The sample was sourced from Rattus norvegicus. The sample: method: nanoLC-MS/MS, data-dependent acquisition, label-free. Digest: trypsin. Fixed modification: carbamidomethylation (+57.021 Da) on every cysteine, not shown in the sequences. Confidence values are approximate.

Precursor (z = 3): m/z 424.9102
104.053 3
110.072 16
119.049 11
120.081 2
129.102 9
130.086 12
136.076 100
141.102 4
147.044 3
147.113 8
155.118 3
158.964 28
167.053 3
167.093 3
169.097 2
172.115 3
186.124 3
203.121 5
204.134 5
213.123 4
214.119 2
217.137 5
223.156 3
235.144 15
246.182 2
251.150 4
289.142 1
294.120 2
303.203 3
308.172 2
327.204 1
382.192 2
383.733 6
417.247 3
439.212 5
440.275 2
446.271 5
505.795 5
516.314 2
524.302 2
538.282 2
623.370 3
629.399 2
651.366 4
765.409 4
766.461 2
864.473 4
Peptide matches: no confident match